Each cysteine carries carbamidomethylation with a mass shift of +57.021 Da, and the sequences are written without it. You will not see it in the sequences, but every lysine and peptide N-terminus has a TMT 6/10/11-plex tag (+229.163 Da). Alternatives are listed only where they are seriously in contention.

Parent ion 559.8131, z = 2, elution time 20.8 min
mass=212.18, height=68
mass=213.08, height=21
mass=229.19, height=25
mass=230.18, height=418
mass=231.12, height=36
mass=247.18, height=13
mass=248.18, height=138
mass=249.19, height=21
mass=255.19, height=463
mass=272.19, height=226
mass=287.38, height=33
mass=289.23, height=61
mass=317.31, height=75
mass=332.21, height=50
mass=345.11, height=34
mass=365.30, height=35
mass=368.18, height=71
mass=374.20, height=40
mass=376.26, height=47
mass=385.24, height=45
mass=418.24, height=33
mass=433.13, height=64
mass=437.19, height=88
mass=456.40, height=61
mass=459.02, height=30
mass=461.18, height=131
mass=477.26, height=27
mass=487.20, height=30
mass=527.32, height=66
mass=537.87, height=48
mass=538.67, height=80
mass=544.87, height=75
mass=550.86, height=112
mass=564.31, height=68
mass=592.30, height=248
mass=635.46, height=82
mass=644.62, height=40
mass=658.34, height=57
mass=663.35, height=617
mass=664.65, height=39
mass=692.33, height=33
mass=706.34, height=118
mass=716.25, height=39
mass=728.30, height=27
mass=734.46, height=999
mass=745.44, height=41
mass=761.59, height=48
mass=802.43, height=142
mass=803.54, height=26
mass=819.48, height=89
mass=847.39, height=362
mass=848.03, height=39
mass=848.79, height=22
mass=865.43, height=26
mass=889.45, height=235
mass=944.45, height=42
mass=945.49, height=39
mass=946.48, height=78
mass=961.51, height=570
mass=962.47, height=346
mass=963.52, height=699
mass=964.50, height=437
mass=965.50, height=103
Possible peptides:
1) SGSMAALPR: 99%
Chemical formula: C44[13C]4H84N13[15N]O14S
Matched intensity: 48%
Cleavages seen: 8 of 8
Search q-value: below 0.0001
Protein: Solute carrier family 22 member 18 (Slc22a18, A0A0R4J0P7)
Observed mass: 1117.612 Da
Order not shown by the fragments: none
Assignments: 272.19 -> y2; 385.24 -> y3; 456.40 -> y4; 527.32 -> y5; 658.34 -> y6; 745.44 -> y7; 802.43 -> y8; 317.31 -> b1; 374.20 -> b2; 461.18 -> b3; 592.30 -> b4; 663.35 -> b5; 734.46 -> b6; 847.39 -> b7; 944.45 -> b8; 255.19 -> y2-NH3; 289.23 -> a1; 564.31 -> a4; 706.34 -> a6; 819.48 -> a7; 550.86 -> precursor-H2O++; 803.54 -> y8 13C

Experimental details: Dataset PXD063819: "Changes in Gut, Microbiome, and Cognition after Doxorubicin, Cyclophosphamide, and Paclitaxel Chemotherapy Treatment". The biological material was derived from Mus musculus. The enzyme used for digestion was trypsin. These spectra were measured on Orbitrap Eclipse. Fragment masses are of low resolution, good to about 0.5 m/z.